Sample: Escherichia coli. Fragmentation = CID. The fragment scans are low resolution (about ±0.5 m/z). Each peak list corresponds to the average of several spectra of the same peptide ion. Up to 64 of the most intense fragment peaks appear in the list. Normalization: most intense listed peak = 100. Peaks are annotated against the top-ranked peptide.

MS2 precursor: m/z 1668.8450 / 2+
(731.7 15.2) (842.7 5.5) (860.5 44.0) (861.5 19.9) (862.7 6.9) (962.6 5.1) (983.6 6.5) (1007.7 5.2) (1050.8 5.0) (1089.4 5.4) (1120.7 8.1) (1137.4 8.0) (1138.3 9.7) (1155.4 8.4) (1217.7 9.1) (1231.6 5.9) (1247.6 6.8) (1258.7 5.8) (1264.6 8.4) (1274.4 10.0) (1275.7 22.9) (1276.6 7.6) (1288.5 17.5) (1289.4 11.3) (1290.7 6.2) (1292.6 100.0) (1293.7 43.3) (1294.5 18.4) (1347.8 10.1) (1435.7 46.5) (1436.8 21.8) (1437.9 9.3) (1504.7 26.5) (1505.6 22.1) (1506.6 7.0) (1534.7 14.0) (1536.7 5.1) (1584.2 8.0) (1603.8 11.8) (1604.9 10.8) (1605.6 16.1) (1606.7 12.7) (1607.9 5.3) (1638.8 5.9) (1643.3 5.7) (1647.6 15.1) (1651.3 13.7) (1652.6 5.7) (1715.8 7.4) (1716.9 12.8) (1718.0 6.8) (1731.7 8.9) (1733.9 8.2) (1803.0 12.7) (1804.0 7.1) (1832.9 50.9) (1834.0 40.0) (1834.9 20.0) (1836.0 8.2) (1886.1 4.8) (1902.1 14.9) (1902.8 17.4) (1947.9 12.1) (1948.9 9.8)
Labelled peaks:
860.5	y8
1089.4	y10
1217.7	y11
1288.5	y12
1435.7	y13
1534.7	y14
1605.6	y15
1733.9	y16
1832.9	y17
1947.9	y18
1290.7	y24++
1347.8	y25++
983.6	b9
1155.4	b11
1292.6	b12
1504.7	b14
1603.8	b15
1731.7	b16
1803.0	b17
1902.1	b18
1715.8	y16-H2O
1137.4	b11-H2O
1275.7	b12-NH3
1264.6	a12
861.5	y8 13C
1276.6	b12-NH3 13C
1289.4	y12 13C
1293.7	b12 13C
1436.8	y13 13C
1505.6	b14 13C
1604.9	b15 13C
1606.7	y15 13C
1804.0	b17 13C
1834.0	y17 13C
1948.9	y18 13C
Top hit: GLNVMQNLLTAHPDVQAVFAQNDEMALGALR, probability 0.99
Molecular formula: C144H234N42O45S2
Share of listed intensity explained: 73%
Cleavages seen: 15 of 30
Organism: Escherichia coli
Order not shown by the fragments: G1-Q6, T10-A11, N22-D23, E24-R31